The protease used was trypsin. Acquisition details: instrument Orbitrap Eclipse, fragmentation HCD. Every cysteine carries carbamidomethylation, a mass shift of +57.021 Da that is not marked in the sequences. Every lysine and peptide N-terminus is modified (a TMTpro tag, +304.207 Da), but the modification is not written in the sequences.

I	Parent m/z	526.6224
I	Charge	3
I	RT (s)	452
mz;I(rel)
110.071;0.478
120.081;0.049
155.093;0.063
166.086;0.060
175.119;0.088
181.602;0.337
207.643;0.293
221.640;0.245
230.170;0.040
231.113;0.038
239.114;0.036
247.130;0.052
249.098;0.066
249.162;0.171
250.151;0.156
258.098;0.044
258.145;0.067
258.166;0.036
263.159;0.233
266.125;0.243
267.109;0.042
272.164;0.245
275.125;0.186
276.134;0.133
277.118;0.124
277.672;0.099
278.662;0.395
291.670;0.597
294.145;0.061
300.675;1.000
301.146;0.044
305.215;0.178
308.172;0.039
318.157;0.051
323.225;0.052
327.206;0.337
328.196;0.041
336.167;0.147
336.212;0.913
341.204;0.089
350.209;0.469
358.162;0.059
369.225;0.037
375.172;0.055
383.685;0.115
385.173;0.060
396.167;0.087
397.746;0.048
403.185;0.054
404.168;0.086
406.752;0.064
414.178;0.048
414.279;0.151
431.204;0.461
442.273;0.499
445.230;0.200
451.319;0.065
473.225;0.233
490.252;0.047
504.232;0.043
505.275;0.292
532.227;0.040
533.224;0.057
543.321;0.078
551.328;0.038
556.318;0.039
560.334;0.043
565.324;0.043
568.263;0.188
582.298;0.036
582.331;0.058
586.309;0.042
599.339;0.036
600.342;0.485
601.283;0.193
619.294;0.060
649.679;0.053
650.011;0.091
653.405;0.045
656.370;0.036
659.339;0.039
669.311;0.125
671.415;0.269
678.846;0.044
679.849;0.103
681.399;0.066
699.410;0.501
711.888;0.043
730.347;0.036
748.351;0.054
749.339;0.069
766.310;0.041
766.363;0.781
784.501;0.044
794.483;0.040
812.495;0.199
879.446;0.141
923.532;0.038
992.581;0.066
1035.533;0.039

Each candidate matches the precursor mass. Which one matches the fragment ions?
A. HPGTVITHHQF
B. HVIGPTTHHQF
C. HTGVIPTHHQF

C
b and y ions matched in the spectrum: 7 for A, 7 for B and 19 for C.

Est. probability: 99%
Fragment matches: 110.071 [immonium H]; 120.081 [immonium F]; 166.086 [y1+]; 221.640 [b1++]; 239.114 [int TH]; 247.130 [int HH-CO]; 258.145 [int TGV]; 263.159 [b2-H2O++]; 266.125 [int HQ]; 272.164 [b2++]; 275.125 [int HH]; 276.134 [y2-H2O+]; 277.118 [y2-NH3+]; 291.670 [b3-H2O++]; 294.145 [y2+]; 300.675 [b3++]; 305.215 [intact tag]; 318.157 [int PTH-H2O]; 336.167 [int PTH]; 341.204 [b4-H2O++]; 350.209 [b4++]; 375.172 [y6-NH3++]; 383.685 [y6++]; 397.746 [b5-H2O++]; 403.185 [int HHQ]; 406.752 [b5++]; 414.178 [y3-NH3+]; 414.279 [a1+]; 431.204 [y3+]; 442.273 [b1+]; 473.225 [int PTHH]; 504.232 [int THHQ]; 543.321 [b2+]; 565.324 [b8-H2O++]; 568.263 [y4+]; 582.331 [b3-H2O+]; 600.342 [b3+]; 601.283 [int PTHHQ]; 669.311 [y5+]; 671.415 [a4+]; 681.399 [b4-H2O+]; 699.410 [b4+]; 748.351 [y6-H2O+]; 749.339 [y6-NH3+]; 766.363 [y6+]; 784.501 [a5+]; 794.483 [b5-H2O+]; 812.495 [b5+]; 879.446 [y7+]; 992.581 [b7-H2O+]; 1035.533 [y9+]